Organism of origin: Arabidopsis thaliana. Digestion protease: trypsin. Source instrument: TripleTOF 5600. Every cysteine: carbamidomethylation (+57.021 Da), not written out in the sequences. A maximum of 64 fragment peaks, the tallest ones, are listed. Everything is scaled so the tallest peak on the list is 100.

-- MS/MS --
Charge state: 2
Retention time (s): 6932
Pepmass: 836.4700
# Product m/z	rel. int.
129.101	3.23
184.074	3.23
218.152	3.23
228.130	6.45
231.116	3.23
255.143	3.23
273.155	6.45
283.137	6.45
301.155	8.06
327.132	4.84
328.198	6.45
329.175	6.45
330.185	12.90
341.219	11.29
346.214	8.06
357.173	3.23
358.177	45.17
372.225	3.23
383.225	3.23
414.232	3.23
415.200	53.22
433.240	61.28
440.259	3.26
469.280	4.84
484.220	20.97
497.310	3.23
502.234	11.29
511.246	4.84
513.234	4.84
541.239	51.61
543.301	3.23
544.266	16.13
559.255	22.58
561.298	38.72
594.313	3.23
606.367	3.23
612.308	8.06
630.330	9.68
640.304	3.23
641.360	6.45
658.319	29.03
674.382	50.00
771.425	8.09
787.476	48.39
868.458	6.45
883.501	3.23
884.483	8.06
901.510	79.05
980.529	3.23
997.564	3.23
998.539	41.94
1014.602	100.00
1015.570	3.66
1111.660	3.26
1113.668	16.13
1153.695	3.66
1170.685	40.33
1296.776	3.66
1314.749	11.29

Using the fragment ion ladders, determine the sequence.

From precursor m/z 836.4700 and charge 2+, the neutral mass comes to 1670.925 Da.

y series, read from the C-terminus, starting from water plus a proton (19.018):
y2 218.152: +199.134 = a mass that would fit A + K
y3 346.214: +128.062 = Q
y4 433.240: +87.026 = S
y5 561.298: +128.058 = Q
y6 674.382: +113.084 = L/I
y7 787.476: +113.094 = L/I
y8 901.510: +114.034 = N
y9 1014.602: +113.092 = L/I
y10 1113.668: +99.066 = V
y11 1170.685: +57.017 = G
y13 1314.749: +144.064 = a mass that would fit G + S
Step from the last y ion to MH+: 357.18 = a stretch that the mass alone does not identify

b fragments, read from the N-terminus, starting with one proton (1.007):
b? 358.177: +357.170 = a stretch that the mass alone does not identify
b? 415.200: +57.023 = G
b? 502.234: +87.034 = S
b? 559.255: +57.021 = G
b? 658.319: +99.064 = V
b? 998.539: +340.220 = a stretch that the mass alone does not identify

Combined: [357.170 Da]GSGVLNLLQSQ[199.134 Da]. These steps give only the mass of each gap. Any L could be I.

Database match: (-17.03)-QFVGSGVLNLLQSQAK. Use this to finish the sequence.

357.170 = (-17.03)-QFV (calculated 357.169)
199.134 = AK (calculated 199.132)
Whole peptide: calculated 1670.899 Da, measured 1670.925.

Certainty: almost certain
Annotated peaks:
  129.101 y1-H2O
  218.152 y2
  231.116 a2
  301.155 int. VGSG
  328.198 y3-H2O
  330.185 a3
  341.219 int. LNL
  346.214 y3
  358.177 b3
  415.200 b4
  433.240 y4
  469.280 int. NLLQ
  484.220 b5-H2O
  502.234 b5
  541.239 b6-H2O
  543.301 y5-H2O
  544.266 y5-NH3
  559.255 b6
  561.298 y5
  630.330 a7
  640.304 b7-H2O
  658.319 b7
  674.382 y6
  787.476 y7
  883.501 y8-H2O
  884.483 y8-NH3
  901.510 y8
  980.529 b10-H2O
  997.564 y9-NH3
  998.539 b10
  1014.602 y9
  1113.668 y10
  1170.685 y11
  1314.749 y13